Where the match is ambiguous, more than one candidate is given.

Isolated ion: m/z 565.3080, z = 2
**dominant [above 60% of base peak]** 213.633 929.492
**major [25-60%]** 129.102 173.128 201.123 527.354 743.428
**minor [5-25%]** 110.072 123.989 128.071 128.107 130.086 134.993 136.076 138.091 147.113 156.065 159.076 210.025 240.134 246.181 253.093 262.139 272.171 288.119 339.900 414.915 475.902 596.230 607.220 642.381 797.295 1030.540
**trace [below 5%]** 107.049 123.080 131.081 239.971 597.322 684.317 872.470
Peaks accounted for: {"129.102": "y1-H2O", "130.086": "y1-NH3", "131.081": "int. TG-CO", "147.113": "y1", "159.076": "int. TG", "173.128": "a2", "201.123": "b2", "240.134": "b3-H2O", "246.181": "y2", "288.119": "int. TGE", "527.354": "y5", "642.381": "y6", "743.428": "y7", "872.470": "y8", "929.492": "y9", "1030.540": "y10"}
Top hit: VTGETDPALVK
Est. probability: 0.99
PTMs: none; Elemental formula: C49H84N12O18; Mass error: -1.1 ppm; Backbone bonds with an ion: 8 of 10; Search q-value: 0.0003; Protein's organism: Synechocystis sp.; Neutral mass: 1128.601 Da; Order not fixed by the main ion series: P7-L9

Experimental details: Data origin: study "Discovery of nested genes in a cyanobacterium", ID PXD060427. Species of origin: Synechocystis sp. PCC 6803. The study combined ribosome profiling and deep proteomics to identify nested genes in the cyanobacterium Synechocystis sp. PCC 6803. FLAG-tagged proteins, including nested-gene products and their host-gene products, with sfGFP-FLAG as control, were expressed from a rhamnose-inducible plasmid and subjected to anti-FLAG co-immunoprecipitation in triplicate. Conditions of this sample: strain: PCC 6803; material: cells; genotype: wild type with plasmid pVZ322S expressing Slr1079-3xFLAG; treatment: bait: Slr1079-3xFLAG; time: 24 h after rhamnose induction; medium: CD medium (high-density cultivation); extract: anti-FLAG co-immunoprecipitation eluate. The enzyme used for digestion was trypsin. Source instrument: Q Exactive HF. Charge deconvolution was applied to those fragments whose charge was readable.